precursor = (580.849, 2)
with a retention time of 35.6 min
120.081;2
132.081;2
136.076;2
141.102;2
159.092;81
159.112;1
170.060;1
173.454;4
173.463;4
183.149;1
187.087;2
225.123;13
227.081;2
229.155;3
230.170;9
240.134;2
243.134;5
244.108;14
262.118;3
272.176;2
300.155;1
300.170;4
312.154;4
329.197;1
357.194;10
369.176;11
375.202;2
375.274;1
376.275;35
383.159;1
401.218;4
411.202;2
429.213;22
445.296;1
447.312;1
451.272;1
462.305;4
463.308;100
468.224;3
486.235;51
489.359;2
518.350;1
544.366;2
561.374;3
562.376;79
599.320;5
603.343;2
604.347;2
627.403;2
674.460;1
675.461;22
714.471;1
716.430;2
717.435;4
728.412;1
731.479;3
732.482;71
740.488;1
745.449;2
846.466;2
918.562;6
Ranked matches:
1) (+42.01)-SLWGLVSK(+229.16) (99%)
Molecular formula: C52[13C]4H90N11[15N]O14
Calculated monoisotopic mass: 1159.6804 Da
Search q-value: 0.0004
Source protein: Signal transducer and activator of transcription 6 (STAT6, P42226)
Neutral mass: 1159.683 Da
Residues whose order the peaks leave open: S1-L2
Assignments:
m/z 376.275: y1
m/z 463.308: y2
m/z 562.376: y3
m/z 675.461: y4
m/z 732.482: y5
m/z 918.562: y6
m/z 243.134: b2
m/z 429.213: b3
m/z 486.235: b4
m/z 599.320: b5
m/z 445.296: y2-H2O
m/z 544.366: y3-H2O
m/z 714.471: y5-H2O
m/z 451.272: y6-NH3++
m/z 225.123: b2-H2O
m/z 411.202: b3-H2O
m/z 468.224: b4-H2O
m/z 401.218: a3
m/z 244.108: internal WG
m/z 272.176: internal LW-CO
m/z 300.170: internal LW
m/z 357.194: internal LWG
m/z 159.092: immonium W
m/z 230.170: whole tag

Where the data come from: Sampled organism(s): Homo sapiens. Experimental condition: material: sperm from semen; clinical group: normal. Proteins were proteolysed with trypsin. Setup: Orbitrap Fusion, HCD.